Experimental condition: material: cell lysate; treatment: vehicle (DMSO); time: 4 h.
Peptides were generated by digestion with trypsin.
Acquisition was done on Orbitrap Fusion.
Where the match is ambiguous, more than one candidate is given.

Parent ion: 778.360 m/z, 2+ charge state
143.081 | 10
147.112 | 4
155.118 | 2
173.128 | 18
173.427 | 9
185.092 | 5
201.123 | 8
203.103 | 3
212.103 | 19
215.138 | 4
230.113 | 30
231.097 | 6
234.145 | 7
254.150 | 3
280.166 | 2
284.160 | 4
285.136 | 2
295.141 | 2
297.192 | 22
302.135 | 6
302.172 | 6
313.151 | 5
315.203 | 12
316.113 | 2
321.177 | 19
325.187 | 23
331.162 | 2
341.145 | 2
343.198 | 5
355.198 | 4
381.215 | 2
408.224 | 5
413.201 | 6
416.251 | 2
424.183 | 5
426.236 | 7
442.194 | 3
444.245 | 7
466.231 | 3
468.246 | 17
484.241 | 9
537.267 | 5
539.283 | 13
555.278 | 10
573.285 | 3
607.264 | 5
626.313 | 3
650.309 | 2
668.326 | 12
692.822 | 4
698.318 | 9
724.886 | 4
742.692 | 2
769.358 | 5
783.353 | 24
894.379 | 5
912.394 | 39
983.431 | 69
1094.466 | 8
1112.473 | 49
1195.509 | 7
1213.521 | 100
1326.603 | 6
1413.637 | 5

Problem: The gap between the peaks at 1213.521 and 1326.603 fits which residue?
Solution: The residue matching the gap of 113.082 is leucine or isoleucine (L/I), residue mass 113.084.

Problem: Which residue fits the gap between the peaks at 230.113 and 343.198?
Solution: With a residue mass of 113.084, leucine or isoleucine (L/I) matches the gap of 113.085.

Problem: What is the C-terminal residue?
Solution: It is lysine (K).

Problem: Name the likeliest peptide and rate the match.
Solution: AASITEAEDEAFSSK [very high, 99%]

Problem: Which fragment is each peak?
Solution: 143.081 b2, 147.112 y1, 173.128 int(SI-CO), 201.123 int(SI), 203.103 int(TE-CO), 212.103 b3-H2O, 215.138 int(IT), 230.113 b3, 231.097 int(TE), 234.145 y2, 284.160 int(SIT-H2O), 302.135 int(TEA), 302.172 int(SIT), 315.203 a4, 316.113 int(AED), 321.177 y3, 325.187 b4-H2O, 343.198 b4, 416.251 a5, 426.236 b5-H2O, 444.245 b5, 468.246 y4, 539.283 y5, 555.278 b6-H2O, 573.285 b6, 607.264 y11++, 626.313 b7-H2O, 650.309 y6-H2O, 668.326 y6, 698.318 y13-H2O++, 769.358 parent-H2O++, 783.353 y7, 894.379 y8-H2O, 912.394 y8, 983.431 y9, 1094.466 y10-H2O, 1112.473 y10, 1195.509 y11-H2O, 1213.521 y11, 1326.603 y12, 1413.637 y13